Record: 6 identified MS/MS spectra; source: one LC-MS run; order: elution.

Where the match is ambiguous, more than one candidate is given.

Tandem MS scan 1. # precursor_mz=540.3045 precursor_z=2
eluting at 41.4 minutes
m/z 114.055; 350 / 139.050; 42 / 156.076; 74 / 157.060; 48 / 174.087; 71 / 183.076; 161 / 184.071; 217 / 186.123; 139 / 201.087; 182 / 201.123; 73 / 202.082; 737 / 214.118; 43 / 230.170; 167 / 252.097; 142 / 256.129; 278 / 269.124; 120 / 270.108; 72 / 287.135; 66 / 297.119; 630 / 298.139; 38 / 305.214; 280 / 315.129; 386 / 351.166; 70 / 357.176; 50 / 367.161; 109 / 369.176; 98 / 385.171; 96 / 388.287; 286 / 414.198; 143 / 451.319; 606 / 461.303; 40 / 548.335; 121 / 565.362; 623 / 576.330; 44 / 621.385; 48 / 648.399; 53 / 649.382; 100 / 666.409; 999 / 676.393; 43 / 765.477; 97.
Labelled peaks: 451.319: y1 +K(tmtpro), 565.362: y2 +N, 666.409: y3 +T, 765.477: y4 +V, 114.055: b1 +(ac)-A, 201.087: b2 +S, 315.129: b3 +N, 414.198: b4 +V, 548.335: y2-NH3, 648.399: y3-H2O, 649.382: y3-NH3, 183.076: b2-H2O, 297.119: b3-H2O, 287.135: a3, 174.087: internal-SN-CO, 184.071: internal-SN-H2O, 186.123: internal-NV-CO, 201.123: internal-VT, 202.082: internal-SN, 214.118: internal-NV, 305.214: tag ion
Proposed sequence: (ac)-ASNVTNK(tmtpro) (prob. 99%)
PTMs: acetylation on the N-terminus and a TMTpro tag on K7
Elemental formula: C39[13C]7H79N11[15N]2O16
Precursor error: +0.1 ppm
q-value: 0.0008
Observed mass: 1078.594 Da
Stretches of unproven order: none

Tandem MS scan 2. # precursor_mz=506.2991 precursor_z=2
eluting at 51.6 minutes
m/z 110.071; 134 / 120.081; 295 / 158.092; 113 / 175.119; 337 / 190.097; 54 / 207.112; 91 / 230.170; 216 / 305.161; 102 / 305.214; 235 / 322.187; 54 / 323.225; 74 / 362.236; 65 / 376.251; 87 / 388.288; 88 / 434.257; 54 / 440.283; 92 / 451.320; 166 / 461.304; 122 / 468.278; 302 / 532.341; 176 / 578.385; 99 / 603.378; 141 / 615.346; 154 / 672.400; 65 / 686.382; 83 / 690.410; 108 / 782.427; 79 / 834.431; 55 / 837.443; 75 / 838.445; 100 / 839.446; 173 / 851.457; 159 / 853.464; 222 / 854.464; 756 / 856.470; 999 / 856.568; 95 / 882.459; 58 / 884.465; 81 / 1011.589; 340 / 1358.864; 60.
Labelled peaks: 175.119: y1 +R, 322.187: y2 +F, 362.236: b1 +(tmtpro)-G, 461.304: b2 +V, 532.341: b3 +A, 603.378: b4 +A, 690.410: b5 +S, 158.092: y1-NH3, 305.161: y2-NH3, 672.400: b5-H2O, 1011.589: p, 120.081: F immonium, 305.214: tag ion
Proposed sequence: (tmtpro)-GVAASFR (prob. 99%)
PTMs: a TMTpro tag on the N-terminus
Elemental formula: C39[13C]7H75N11[15N]2O12
Precursor error: +0.3 ppm
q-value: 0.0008
Observed mass: 1010.584 Da
Stretches of unproven order: none

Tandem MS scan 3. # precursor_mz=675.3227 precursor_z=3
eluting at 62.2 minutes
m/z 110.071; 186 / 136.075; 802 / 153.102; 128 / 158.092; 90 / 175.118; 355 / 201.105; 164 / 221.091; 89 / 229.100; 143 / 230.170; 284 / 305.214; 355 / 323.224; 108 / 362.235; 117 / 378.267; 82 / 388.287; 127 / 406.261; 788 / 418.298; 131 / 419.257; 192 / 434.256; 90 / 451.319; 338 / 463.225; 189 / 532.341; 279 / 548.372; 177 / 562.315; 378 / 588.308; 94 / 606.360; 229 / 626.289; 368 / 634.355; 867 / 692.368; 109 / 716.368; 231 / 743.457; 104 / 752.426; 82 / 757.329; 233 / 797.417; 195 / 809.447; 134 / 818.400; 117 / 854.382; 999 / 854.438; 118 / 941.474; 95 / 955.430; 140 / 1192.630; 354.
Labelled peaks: 175.118: y1 +R, 463.225: y5, 626.289: y6 +Y, 757.329: y7 +M, 854.382: y8 +P, 955.430: y9 +T, 406.261: b1 +(tmtpro)-T, 634.355: b3 +PM, 797.417: b4 +Y, 854.438: b5 +G, 941.474: b6 +S, 158.092: y1-NH3, 378.267: a1, 606.360: a3, 201.105: internal-PM-CO, 221.091: internal-YG, 229.100: internal-PM, 136.075: Y immonium, 305.214: tag ion
Proposed sequence: (tmtpro)-TPMYGSQTPMYGSGSR (prob. 99%)
PTMs: a TMTpro tag on the N-terminus
Elemental formula: C80[13C]7H135N21[15N]2O28S2
Precursor error: -0.1 ppm
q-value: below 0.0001
Observed mass: 2022.946 Da
Stretches of unproven order: P2-M3, G12-S15

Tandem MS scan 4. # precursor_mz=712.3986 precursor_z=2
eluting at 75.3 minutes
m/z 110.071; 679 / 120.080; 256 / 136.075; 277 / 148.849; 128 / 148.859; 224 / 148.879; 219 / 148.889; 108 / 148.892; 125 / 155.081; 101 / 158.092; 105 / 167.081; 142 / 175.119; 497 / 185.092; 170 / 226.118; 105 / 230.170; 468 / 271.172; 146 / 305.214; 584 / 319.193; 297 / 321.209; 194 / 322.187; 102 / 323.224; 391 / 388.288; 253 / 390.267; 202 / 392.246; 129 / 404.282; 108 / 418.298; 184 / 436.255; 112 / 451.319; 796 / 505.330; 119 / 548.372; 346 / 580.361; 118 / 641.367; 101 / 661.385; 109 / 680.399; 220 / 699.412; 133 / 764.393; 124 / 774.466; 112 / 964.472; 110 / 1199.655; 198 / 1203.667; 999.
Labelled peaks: 175.119: y1 +R, 418.298: b1 +(tmtpro)-L, 661.385: b3 +NE, 774.466: b4 +L, 158.092: y1-NH3, 271.172: y2-NH3, 699.412: y6-CH4SO, 680.399: p-CH4SO(2+), 305.214: tag ion
Proposed sequence: (tmtpro)-LNELM(ox)SQIR (prob. 90%)
PTMs: a TMTpro tag on the N-terminus and oxidation on M5
Elemental formula: C54[13C]7H107N15[15N]2O19S
Precursor error: +0.1 ppm
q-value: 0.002
Observed mass: 1422.783 Da
Stretches of unproven order: N2-E3, M5-I8

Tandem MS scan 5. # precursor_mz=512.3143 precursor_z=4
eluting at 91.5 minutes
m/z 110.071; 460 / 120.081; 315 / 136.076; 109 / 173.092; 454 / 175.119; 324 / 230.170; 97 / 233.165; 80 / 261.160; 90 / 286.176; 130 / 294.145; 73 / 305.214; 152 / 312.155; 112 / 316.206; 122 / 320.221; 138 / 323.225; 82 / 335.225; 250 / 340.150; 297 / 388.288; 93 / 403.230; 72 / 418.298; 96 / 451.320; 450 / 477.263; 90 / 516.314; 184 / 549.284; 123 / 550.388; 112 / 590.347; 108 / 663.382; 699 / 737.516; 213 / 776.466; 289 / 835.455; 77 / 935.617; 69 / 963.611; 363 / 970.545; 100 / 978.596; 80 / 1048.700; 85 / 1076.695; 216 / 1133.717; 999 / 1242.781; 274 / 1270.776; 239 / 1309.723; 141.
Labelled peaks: 175.119: y1 +R, 403.230: y3 +LD, 516.314: y4 +L, 663.382: y5 +F, 776.466: y6 +I, 970.545: y8 +GH, 1309.723: y11 +PEI, 737.516: b1 +(tmtpro)-K(tmtpro), 963.611: b3 +PE, 1076.695: b4 +I, 1133.717: b5 +G, 1270.776: b6 +H, 477.263: y8-NH3(2+), 935.617: a3, 1048.700: a4, 1242.781: a6, 233.165: internal-IF-CO, 261.160: internal-IF, 110.071: H immonium, 120.081: F immonium, 305.214: tag ion
Proposed sequence: (tmtpro)-K(tmtpro)PEIGHIFLLDR (prob. 99%)
PTMs: a TMTpro tag on the N-terminus and a TMTpro tag on K1
Elemental formula: C83[13C]14H158N20[15N]4O23
Precursor error: -0.1 ppm
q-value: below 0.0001
Observed mass: 2045.228 Da
Stretches of unproven order: P2-E3, L10-D11

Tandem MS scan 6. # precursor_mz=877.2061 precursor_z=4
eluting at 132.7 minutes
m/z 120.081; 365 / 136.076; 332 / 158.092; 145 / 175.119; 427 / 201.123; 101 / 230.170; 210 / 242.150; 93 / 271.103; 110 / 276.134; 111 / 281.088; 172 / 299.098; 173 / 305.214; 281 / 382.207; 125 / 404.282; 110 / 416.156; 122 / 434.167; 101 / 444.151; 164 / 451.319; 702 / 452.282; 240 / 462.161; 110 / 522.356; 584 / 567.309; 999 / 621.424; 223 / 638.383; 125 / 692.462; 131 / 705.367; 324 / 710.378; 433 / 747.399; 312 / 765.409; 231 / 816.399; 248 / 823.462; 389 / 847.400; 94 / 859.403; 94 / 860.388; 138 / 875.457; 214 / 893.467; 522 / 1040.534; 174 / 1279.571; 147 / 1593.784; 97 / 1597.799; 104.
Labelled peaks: 451.319: y1 +K(tmtpro), 522.356: y2 +A, 621.424: y3 +V, 692.462: y4 +A, 452.282: b1 +(tmtpro)-F, 567.309: b2 +D, 765.409: b4 +PT, 893.467: b5 +Q, 1040.534: b6 +F, 747.399: b4-H2O, 875.457: b5-H2O, 242.150: internal-IQ, 276.134: internal-QF, 120.081: F immonium, 305.214: tag ion
Proposed sequence: (tmtpro)-FDPTQFQDC(cam)IIQGLTETGTDLEAVAK(tmtpro) (prob. 90%)
PTMs: a TMTpro tag on the N-terminus, carbamidomethylation on C9 and a TMTpro tag on K26
Elemental formula: C142[13C]14H247N33[15N]4O51S
Precursor error: +0.3 ppm
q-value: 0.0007
Observed mass: 3504.795 Da
Stretches of unproven order: P3-T4, Q7-E22

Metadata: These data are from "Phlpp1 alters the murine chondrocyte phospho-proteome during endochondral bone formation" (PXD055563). Sample from Mus musculus. The study asks whether the phosphatases Phlpp1 and Phlpp2 regulate endochondral ossification and how their loss changes chondrocyte signaling. Chondrocytes from wild type, Phlpp1-/-, Phlpp2-/- and Phlpp1/2 double knockout mice were profiled by TMTpro-multiplexed total and phospho-proteomics, alongside transcriptomics. Cell lysis in SDS/TEAB, S-trap trypsin digestion, TMTpro labelling, basic pH fractionation into 12 concatenated fractions; part analysed as total proteome, rest Fe-NTA phosphopeptide enriched; nanoLC C18 120 min gradient, Orbitrap Eclipse DDA. Sample conditions: material: chondrocytes; extract: total protein (unenriched); fraction: 05. Digestion protease: trypsin.